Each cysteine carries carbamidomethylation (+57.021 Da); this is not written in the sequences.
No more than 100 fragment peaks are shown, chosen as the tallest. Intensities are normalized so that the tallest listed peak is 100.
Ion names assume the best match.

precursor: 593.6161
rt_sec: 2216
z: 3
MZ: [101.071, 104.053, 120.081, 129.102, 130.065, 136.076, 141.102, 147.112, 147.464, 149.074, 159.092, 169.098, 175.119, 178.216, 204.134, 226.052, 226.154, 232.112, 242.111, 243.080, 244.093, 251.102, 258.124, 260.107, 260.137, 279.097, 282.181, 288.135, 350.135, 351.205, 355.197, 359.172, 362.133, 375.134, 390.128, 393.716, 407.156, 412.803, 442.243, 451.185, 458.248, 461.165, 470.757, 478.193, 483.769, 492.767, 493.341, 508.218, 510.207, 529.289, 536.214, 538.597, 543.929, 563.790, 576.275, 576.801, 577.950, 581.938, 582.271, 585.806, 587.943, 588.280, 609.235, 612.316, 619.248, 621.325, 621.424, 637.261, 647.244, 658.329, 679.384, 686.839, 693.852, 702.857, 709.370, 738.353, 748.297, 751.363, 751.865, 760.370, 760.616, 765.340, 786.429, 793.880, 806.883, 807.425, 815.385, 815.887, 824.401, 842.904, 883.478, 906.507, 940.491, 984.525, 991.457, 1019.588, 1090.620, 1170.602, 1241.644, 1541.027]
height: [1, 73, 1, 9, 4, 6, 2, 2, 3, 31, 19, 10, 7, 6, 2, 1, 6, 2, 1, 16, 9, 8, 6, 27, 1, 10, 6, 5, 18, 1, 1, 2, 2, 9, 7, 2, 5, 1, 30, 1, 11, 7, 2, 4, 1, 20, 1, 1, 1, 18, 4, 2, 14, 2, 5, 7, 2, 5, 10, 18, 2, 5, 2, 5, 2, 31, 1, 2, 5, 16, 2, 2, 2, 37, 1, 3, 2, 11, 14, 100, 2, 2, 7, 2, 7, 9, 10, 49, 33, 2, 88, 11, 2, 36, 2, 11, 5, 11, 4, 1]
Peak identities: 175.119 is y1 +R, 458.248 is y3 +PW, 529.289 is y4 +A, 658.329 is y5 +E, 786.429 is y6 +K, 393.716 is y6^2, 883.478 is y7 +P, 442.243 is y7^2, 984.525 is y8 +T, 492.767 is y8^2, 1170.602 is y9 +W, 585.806 is y9^2, 1241.644 is y10 +A, 621.325 is y10^2, 702.857 is y11^2 +Y, 760.370 is y12^2 +D, 824.401 is y13^2 +Q, 260.107 is b2 +MQ, 375.134 is b3 +D, 609.235 is b5 +YA, 576.801 is y9-H2O^2, 612.316 is y10-H2O^2, 693.852 is y11-H2O^2, 751.363 is y12-H2O^2, 815.887 is y13-NH3^2, 243.080 is b2-NH3, 232.112 is a2, 587.943 is prec-NH3^3, 141.102 is internal-AP-CO, 169.098 is internal-AP, 226.154 is internal-PK, 244.093 is internal-QD, 251.102 is internal-DY-CO, 258.124 is internal-AW, 260.137 is internal-WT-CO, 279.097 is internal-DY, 288.135 is internal-WT, 350.135 is internal-DYA, 355.197 is internal-PKE, 359.172 is internal-AWT, 407.156 is internal-QDY, 478.193 is internal-QDYA, 536.214 is internal-DYAW, 709.370 is internal-PKEAPW, 101.071 is imm(Q), 104.053 is imm(M), 136.076 is imm(Y), 159.092 is imm(W), 751.865 is y12-H2O^2+i
Candidate: MQDYAWTPKEAPWR (confidence 99%)
Modifications: none
Monoisotopic mass: 1777.8246 Da
Precursor mass error: +1.0 ppm
Share of listed intensity explained: 78%
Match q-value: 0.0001
Precursor neutral mass: 1777.826 Da

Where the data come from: Sample details: run type: standard; material: synthetic tryptic peptide pool. Run on Orbitrap Fusion ETD, fragmented with HCD. These are synthetic peptides, not a digest.